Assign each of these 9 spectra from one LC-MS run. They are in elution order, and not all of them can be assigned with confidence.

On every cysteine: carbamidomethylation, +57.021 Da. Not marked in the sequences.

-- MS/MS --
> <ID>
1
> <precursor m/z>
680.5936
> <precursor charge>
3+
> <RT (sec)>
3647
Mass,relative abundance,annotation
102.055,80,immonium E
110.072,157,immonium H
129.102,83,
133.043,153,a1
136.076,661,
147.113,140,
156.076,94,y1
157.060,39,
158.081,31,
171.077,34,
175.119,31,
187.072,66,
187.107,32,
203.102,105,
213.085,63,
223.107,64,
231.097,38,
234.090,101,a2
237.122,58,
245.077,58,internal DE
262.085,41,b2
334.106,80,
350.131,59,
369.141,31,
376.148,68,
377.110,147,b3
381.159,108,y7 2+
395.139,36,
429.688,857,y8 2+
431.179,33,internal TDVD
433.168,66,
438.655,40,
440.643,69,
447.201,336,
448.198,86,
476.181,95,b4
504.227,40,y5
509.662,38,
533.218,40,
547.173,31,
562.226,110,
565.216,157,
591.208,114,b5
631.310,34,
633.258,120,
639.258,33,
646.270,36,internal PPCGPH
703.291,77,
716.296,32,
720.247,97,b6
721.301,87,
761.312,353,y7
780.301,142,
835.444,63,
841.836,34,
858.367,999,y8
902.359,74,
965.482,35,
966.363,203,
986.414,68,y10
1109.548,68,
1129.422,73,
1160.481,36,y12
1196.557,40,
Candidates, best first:
1) CTDVDECSSGAPPCGPHGH	99%
Elemental formula: C79H118N26O32S3; Monoisotopic mass: 2038.7568 Da; Explained intensity: 49%; Order taken from the database: C1-T2, G10-A11, P13-C14, G15-G18

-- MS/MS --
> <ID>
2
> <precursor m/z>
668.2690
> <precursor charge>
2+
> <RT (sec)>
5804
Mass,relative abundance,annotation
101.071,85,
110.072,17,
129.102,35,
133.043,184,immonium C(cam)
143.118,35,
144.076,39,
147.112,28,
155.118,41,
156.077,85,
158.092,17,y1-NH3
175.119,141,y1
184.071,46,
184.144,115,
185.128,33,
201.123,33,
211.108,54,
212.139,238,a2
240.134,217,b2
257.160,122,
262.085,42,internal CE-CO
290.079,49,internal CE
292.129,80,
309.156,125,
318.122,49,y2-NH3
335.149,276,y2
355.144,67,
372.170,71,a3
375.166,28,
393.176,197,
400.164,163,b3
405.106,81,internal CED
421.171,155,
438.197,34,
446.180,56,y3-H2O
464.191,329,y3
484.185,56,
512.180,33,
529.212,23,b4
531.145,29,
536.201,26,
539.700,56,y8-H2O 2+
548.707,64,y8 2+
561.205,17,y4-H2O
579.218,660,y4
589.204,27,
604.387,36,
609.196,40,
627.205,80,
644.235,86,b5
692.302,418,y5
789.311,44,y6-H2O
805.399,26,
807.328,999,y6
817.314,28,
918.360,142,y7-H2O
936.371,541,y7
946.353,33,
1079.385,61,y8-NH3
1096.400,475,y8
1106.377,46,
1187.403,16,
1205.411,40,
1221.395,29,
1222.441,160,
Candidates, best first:
1) (carb)-PVCEDIDECR	99%
Elemental formula: C51H82N16O22S2; Monoisotopic mass: 1334.5231 Da; Explained intensity: 72%; Order taken from the database: P1-V2

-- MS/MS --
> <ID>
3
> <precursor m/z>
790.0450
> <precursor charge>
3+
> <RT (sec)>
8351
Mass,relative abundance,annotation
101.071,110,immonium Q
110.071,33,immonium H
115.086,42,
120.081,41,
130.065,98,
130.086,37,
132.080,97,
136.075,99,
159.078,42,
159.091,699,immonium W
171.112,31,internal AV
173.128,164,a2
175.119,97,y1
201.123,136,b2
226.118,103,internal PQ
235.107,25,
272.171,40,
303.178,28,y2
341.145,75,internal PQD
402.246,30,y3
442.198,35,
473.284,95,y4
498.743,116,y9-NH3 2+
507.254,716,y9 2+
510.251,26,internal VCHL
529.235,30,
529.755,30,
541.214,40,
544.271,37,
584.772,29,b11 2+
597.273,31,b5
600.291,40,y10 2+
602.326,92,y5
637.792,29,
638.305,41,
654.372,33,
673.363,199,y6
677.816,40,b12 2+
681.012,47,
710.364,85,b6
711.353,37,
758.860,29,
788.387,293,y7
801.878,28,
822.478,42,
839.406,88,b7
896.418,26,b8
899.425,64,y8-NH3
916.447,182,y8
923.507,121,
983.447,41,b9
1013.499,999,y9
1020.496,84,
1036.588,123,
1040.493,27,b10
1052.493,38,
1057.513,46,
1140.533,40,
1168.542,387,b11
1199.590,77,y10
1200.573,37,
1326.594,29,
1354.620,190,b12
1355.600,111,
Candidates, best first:
1) TVVCHLEGSGQWPQDAEAVQR picked at isotope +1	90%
Elemental formula: C100H155N31O34S; Monoisotopic mass: 2366.1073 Da; Explained intensity: 77%; Order taken from the database: T1-V2, V3-H5

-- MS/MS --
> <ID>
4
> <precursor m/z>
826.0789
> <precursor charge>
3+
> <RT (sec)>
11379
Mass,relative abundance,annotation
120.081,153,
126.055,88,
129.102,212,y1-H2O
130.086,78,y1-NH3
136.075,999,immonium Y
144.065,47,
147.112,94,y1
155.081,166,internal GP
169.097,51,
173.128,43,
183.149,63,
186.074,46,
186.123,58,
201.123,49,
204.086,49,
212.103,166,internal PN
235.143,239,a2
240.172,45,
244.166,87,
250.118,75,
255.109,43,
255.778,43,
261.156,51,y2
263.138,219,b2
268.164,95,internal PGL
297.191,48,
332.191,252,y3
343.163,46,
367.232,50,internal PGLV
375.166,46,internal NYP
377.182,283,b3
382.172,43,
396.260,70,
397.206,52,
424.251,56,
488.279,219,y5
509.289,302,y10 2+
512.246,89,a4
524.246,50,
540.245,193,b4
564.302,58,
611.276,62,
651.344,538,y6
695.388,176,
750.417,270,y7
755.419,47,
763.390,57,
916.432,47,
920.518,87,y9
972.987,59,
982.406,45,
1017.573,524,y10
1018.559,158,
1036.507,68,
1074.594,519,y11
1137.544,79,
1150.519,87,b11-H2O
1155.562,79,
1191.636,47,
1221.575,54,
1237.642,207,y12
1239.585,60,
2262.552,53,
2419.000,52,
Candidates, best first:
1) YVNYPNSGSVSAYGPGLVYGVANK	99%
Elemental formula: C113H166N28O35; Monoisotopic mass: 2475.2070 Da; Explained intensity: 70%; Order taken from the database: Y1-V2, P5-A12, G16-L17, G20-V21

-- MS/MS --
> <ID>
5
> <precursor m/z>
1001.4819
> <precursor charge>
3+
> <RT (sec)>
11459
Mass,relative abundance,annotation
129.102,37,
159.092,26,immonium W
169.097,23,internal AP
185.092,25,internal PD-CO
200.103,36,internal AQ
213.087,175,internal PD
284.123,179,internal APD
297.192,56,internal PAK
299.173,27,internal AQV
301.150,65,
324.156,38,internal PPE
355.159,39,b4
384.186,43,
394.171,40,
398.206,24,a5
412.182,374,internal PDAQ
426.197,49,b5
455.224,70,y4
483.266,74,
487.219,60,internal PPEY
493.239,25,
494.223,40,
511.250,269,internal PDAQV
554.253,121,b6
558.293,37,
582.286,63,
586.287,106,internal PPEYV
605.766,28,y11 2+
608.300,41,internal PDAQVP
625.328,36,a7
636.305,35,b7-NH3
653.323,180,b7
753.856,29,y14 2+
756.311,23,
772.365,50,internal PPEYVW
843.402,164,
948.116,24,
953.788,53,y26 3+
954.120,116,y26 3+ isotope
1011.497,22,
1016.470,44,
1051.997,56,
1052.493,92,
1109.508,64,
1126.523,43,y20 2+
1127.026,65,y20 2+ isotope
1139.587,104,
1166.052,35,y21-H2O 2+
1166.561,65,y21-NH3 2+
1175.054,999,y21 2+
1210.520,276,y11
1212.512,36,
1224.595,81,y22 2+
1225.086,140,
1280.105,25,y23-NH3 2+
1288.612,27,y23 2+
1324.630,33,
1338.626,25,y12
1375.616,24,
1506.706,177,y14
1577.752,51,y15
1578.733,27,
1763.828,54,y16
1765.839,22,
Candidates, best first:
1) AAPDAQVPPEYVWAPAKPPEETSDHADL picked at isotope +1	90%
Elemental formula: C135H197N33O45; Monoisotopic mass: 3000.4141 Da; Explained intensity: 76%; Order taken from the database: P3-D4, P9-V12, P15-A16, P18-D24, H25-L28

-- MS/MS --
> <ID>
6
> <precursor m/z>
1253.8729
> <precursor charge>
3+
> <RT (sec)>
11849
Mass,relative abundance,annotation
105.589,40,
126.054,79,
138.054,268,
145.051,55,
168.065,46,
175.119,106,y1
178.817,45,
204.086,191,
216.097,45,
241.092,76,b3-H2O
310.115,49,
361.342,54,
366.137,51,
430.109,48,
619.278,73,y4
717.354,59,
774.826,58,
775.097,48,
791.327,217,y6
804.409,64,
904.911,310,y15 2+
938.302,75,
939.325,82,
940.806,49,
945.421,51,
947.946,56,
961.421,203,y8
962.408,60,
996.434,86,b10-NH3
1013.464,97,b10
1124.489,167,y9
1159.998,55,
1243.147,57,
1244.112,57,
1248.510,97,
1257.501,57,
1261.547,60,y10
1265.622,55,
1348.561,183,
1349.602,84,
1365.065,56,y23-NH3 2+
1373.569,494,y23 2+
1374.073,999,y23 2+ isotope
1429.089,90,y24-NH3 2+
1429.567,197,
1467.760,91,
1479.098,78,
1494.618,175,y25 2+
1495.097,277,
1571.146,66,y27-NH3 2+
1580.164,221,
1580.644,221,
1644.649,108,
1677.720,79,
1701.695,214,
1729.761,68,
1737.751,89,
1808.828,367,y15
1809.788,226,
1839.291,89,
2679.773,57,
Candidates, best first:
1) GNSVNEGLNQPTDDSCFDPYTVSHYAVGDEWER picked at isotope +1	70%
2) GNSVNEGLN(deam)QPTDDSCFDPYTVSHYAVGDEWER	10%
3) GNSVNEGLNQ(deam)PTDDSCFDPYTVSHYAVGDEWER	5%

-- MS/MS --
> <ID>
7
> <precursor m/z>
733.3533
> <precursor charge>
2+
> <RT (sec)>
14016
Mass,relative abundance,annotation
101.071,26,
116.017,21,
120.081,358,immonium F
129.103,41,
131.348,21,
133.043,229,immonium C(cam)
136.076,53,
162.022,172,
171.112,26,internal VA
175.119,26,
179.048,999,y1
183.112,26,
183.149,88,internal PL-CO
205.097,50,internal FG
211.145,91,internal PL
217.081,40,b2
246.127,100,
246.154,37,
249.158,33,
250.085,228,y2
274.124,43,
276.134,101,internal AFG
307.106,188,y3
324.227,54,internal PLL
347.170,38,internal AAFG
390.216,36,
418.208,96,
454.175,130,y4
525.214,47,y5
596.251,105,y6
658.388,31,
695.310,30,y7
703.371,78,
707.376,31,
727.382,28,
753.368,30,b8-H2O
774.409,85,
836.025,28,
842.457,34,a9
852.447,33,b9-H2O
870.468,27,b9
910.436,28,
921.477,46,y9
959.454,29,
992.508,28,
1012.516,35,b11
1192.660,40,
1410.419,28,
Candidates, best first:
1) TN(deam)GSSPLLVAAFGAC	99%
Elemental formula: C63H100N16O22S; Monoisotopic mass: 1464.6919 Da; Explained intensity: 72%; Order taken from the database: T1-N2, G3-P6

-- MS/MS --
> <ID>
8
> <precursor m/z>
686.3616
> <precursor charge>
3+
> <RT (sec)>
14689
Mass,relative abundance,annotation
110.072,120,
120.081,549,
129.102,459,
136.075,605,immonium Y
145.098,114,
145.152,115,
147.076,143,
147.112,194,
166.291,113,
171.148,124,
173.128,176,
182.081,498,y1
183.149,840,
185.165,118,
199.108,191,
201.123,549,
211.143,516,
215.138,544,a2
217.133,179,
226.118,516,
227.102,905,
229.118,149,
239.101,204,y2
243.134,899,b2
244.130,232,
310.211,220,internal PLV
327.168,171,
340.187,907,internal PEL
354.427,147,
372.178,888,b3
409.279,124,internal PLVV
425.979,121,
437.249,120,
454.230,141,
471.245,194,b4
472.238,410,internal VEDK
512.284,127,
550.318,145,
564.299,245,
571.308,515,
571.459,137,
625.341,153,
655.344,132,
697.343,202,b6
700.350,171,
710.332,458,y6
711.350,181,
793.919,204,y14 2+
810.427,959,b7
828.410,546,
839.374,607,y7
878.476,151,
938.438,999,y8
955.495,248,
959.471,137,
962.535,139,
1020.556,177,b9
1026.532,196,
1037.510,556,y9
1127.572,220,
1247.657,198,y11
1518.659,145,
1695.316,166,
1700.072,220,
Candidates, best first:
1) IEEVPELPLVVEDKVEGY	99%
Elemental formula: C94H149N19O32; Monoisotopic mass: 2056.0616 Da; Explained intensity: 47%; Order taken from the database: I1-E2, P5-E6, P8-L9, D13-E16

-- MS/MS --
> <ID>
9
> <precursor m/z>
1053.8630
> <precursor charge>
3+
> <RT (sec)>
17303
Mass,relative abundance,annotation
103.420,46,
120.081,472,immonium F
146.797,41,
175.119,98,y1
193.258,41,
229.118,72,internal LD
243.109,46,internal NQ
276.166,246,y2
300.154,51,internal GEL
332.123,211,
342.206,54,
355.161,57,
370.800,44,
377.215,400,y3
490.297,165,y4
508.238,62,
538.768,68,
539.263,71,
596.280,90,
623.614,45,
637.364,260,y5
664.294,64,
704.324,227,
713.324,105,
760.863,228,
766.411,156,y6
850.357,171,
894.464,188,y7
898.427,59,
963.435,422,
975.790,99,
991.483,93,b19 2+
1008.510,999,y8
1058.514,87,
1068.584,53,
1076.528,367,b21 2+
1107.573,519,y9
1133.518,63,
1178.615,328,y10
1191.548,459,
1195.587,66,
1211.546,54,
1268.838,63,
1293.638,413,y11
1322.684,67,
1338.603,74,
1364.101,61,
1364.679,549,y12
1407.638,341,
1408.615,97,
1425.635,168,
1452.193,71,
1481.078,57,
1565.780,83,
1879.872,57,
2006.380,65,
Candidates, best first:
1) TRTPSSYGAGELLDFSLADAVNQEFLTTR	90%
Elemental formula: C138H215N37O48; Monoisotopic mass: 3158.5520 Da; Explained intensity: 56%; Order taken from the database: T1-L17

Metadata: Sample: Homo sapiens. Sample conditions: fraction: 02. Fragmentation was carried out by HCD.